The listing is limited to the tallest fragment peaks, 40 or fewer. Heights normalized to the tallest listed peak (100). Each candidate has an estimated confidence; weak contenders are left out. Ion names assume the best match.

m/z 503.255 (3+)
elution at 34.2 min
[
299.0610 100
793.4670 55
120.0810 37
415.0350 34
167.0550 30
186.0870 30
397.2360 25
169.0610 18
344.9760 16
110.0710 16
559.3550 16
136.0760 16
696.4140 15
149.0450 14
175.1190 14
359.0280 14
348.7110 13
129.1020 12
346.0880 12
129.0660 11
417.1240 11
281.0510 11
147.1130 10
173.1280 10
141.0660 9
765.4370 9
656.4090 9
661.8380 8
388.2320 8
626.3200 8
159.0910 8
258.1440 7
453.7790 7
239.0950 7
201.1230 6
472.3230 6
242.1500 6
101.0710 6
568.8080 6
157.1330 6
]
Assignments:
  175.12 y1
  472.32 y4
  559.36 y5
  696.41 y6
  348.71 y6^2+
  793.47 y7
  397.24 y7^2+
  453.78 y8^2+
  568.81 y10^2+
  626.32 y11^2+
  661.84 y12^2+
  186.09 b2
  388.23 y7-H2O^2+
  169.06 b2-NH3
  346.09 internal DDD
  417.12 internal ADDD
  101.07 immonium Q
  110.07 immonium H
Hits: {"GQADDDLPHSLIAR": "near certain"}
Mods: none | Theoretical neutral mass: 1506.7427 Da | Explained intensity: 42% | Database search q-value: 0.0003 | Observed mass: 1506.743 Da | Stretches of unproven order: G1-Q2, L11-A13

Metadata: Species listed for the study: Homo sapiens and Mycobacterium tuberculosis H37Rv. Sample conditions: material: exhaled breath condensate; extract: total protein, trypsin digest. Peptides were generated by digestion with trypsin. Spectra were acquired on Q Exactive HF-X.